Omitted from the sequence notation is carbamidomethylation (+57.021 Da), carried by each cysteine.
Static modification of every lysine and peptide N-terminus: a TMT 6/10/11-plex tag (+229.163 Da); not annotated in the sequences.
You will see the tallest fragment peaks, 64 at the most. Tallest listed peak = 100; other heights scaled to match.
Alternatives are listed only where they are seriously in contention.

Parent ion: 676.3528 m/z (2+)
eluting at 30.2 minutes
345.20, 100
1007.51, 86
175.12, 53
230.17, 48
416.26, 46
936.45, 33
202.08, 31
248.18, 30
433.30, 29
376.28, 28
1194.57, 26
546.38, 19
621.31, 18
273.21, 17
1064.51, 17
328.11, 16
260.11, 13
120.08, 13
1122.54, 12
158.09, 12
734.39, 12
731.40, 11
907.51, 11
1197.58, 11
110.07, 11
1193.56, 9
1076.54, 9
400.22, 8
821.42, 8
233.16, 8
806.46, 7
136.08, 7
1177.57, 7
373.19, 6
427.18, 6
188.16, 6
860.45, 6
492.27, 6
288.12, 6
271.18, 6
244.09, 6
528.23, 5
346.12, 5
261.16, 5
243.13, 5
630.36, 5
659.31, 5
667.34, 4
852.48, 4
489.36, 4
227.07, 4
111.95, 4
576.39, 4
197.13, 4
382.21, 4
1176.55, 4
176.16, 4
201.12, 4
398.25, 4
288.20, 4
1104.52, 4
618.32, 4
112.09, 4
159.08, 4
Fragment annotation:
mz,ion
175.12,y1
288.20,y2
416.26,y3
618.32,y5
731.40,y6
860.45,y7
1007.51,y8
345.20,b1
492.27,b2
621.31,b3
734.39,b4
821.42,b5
936.45,b6
1064.51,b7
158.09,y1-17
271.18,y2-17
398.25,y3-18
667.34,precursor-18(2+)
201.12,int(LS)
243.13,int(EL)
244.09,int(DQ)
112.09,Imm-R-17
120.08,Imm-F
230.17,cleaved tag
Putative IDs:
  N(+0.98)FELSDQIR	very high, 99%
Chemical formula: C56[13C]4H95N14[15N]O20 | Matched intensity: 56% | Bond coverage: 8 of 8 | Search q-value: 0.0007 | Precursor neutral mass: 1350.691 Da | Residues whose order the peaks leave open: none

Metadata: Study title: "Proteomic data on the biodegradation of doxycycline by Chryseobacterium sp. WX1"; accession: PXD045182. Origin (species): Chryseobacterium sp. P567. Protease used: trypsin. The instrument in this experiment was Orbitrap Exploris 480; ions were fragmented by HCD.